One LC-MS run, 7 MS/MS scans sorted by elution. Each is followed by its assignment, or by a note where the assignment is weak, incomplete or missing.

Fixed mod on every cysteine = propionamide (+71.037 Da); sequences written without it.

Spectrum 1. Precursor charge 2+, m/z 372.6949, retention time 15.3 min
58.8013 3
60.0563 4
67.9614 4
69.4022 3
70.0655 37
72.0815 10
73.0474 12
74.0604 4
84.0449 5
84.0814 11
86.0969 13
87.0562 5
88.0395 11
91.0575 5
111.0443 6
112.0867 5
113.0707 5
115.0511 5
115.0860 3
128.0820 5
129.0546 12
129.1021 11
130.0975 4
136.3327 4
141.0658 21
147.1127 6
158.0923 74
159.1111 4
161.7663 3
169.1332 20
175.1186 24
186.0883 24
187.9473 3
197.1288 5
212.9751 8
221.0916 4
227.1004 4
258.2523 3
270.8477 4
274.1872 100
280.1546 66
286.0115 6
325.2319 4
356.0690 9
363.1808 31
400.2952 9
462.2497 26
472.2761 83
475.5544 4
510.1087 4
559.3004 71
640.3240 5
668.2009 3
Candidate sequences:
  NAPVGMR | low
Ion assignments:
- 70.0655: P immonium
- 72.0815: V immonium
- 87.0562: a1
- 112.0867: R-NH3 immonium
- 158.0923: a2
- 169.1332: int PV-CO
- 175.1186: y1
- 186.0883: b2
- 197.1288: int PV
- 280.1546: y5++
- 363.1808: y3
- 462.2497: y4
- 559.3004: y5

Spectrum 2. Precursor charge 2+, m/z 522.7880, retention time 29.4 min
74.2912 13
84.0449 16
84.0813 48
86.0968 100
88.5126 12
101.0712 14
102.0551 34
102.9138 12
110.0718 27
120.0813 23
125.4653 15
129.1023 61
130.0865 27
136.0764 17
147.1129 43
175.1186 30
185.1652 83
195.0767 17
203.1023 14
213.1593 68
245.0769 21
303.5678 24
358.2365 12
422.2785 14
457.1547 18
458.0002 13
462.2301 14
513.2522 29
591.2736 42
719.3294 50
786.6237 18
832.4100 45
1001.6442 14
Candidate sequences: unassigned

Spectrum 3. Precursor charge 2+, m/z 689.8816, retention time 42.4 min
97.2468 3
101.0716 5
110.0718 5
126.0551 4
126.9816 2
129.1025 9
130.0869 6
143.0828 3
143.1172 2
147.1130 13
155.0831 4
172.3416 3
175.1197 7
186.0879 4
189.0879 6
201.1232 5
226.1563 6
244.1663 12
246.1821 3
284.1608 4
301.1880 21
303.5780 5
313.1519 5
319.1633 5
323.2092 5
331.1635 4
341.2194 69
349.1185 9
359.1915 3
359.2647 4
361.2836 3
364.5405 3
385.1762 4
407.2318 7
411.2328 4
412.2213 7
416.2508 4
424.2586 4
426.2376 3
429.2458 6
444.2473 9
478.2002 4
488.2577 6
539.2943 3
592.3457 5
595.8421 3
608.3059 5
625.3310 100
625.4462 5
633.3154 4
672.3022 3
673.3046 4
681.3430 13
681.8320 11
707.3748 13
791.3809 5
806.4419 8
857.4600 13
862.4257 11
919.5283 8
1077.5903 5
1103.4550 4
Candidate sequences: none found

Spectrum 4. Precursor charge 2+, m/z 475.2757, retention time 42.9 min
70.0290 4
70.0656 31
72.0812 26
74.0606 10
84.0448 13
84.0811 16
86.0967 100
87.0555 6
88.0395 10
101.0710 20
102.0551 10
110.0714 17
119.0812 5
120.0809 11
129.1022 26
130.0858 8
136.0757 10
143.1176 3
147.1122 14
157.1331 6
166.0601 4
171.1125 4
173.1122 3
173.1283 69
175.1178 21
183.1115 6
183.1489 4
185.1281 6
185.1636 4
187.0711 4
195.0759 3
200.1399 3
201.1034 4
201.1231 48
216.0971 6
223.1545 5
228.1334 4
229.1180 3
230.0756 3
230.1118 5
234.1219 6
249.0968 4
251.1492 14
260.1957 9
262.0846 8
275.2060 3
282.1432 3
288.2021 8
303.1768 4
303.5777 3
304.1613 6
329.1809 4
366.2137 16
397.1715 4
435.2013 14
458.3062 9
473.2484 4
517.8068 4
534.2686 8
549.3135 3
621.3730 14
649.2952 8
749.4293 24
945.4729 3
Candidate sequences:
  TVQYGLLR | medium
Ion assignments:
- 72.0812: V immonium
- 74.0606: a1
- 84.0448: Q-NH3 immonium
- 86.0967: L/I immonium
- 101.0710: Q immonium
- 136.0757: Y immonium
- 143.1176: int GL-CO
- 171.1125: int GL
- 173.1283: a2
- 175.1178: y1
- 183.1115: b2-H2O
- 200.1399: int VQ-CO
- 201.1231: b2
- 228.1334: int VQ
- 288.2021: y2
- 329.1809: b3
- 458.3062: y4
- 621.3730: y5
- 749.4293: y6

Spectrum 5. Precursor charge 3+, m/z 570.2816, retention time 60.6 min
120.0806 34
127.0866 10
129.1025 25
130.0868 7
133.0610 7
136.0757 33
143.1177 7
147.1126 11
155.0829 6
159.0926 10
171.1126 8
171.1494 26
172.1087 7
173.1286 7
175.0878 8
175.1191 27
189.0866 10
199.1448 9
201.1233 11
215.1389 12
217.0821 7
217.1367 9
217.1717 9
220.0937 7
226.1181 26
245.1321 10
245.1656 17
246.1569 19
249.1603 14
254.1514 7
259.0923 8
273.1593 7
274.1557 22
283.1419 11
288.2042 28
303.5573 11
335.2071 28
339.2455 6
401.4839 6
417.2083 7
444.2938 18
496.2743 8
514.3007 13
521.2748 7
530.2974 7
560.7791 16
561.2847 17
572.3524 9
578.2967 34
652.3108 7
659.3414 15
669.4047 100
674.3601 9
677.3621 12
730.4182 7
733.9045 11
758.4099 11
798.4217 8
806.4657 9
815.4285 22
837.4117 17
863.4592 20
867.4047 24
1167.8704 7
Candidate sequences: no confident match
Seems to contain ions of: YPVGIEVGPQPQGVLR [z=3] - y1 175.1191, y2 288.2042, y4 444.2938, b5 530.2974, y5 572.3524, b6 659.3414, y6 669.4047, b7 758.4099, b8 815.4285

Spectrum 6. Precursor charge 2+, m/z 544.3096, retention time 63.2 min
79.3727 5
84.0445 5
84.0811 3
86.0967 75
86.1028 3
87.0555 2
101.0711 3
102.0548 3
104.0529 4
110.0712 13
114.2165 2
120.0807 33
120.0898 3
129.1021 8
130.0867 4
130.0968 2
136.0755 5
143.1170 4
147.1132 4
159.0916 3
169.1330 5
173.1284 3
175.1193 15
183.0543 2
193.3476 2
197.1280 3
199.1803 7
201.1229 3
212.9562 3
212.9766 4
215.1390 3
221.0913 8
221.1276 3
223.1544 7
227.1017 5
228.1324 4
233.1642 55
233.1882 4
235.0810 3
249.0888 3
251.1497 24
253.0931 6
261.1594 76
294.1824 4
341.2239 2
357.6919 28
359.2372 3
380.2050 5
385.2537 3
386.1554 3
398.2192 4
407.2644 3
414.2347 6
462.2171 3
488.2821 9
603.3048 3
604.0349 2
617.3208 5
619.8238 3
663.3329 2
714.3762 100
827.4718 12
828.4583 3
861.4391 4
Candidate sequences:
  LFIPEELAR | fairly high
Ion assignments:
- 84.0445: E-H2O immonium
- 86.0967: L/I immonium
- 102.0548: E immonium
- 120.0807: F immonium
- 175.1193: y1
- 227.1017: int PE
- 233.1642: a2
- 261.1594: b2
- 357.6919: y6++
- 359.2372: y3
- 414.2347: y7++
- 488.2821: y4
- 617.3208: y5
- 714.3762: y6

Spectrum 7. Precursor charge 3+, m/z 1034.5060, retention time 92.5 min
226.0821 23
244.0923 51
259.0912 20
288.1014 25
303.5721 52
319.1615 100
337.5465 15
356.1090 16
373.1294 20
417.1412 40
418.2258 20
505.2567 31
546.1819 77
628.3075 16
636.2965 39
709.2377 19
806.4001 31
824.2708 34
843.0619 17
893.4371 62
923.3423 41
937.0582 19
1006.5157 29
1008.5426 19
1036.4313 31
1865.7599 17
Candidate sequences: unassigned

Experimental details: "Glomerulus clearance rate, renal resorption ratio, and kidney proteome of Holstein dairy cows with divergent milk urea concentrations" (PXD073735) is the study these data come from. Material from Bos taurus was analysed. Sample details: strain: German Holstein; material: kidney cortex and medulla; medium: total mixed ration, 15% crude protein. Protease for the digest: trypsin. Measurements were performed with Q Exactive HF as the instrument.